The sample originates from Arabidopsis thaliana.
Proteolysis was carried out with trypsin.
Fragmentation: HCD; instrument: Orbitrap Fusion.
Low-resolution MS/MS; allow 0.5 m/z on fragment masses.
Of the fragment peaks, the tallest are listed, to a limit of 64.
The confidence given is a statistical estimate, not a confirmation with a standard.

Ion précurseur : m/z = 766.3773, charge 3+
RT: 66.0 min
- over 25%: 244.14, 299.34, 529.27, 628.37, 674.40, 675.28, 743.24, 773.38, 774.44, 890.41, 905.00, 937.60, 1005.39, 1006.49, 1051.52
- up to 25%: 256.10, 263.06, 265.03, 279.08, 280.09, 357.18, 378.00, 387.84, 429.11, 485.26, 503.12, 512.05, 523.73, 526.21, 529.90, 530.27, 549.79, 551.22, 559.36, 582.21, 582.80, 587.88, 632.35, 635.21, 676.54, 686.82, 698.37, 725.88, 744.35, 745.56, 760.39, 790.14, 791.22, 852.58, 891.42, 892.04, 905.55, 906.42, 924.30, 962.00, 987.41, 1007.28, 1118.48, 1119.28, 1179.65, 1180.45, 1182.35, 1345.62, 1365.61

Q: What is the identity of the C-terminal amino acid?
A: Arginine, symbol R.

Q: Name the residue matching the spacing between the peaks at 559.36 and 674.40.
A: Spacing 115.04 -> aspartate (D), residue mass 115.03.

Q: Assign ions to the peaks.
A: b6 = 674.40, y5 = 529.27, b7 = 773.38, b9 = 1051.52, y6 = 628.37, y9 = 1005.39, b6 isotope = 675.28, y8 = 890.41, b7 isotope = 774.44, y9 isotope = 1006.49, b3 = 299.34, y7 = 743.24, b10 = 1179.65, b9^2 = 526.21, y8 isotope = 891.42, parent-18^3 = 760.39, y9-18 = 987.41, b5 = 559.36, b10 isotope = 1180.45, b5^2 = 280.09, y10 = 1118.48, y10 isotope = 1119.28

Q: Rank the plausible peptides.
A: RAAPYDVYDQLDFDVPVGTR
Probability correct: 99%

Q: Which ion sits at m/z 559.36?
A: The peak at m/z 559.36 is assigned to b5, which represents the first 5 residues (RAAPY), charge 1+.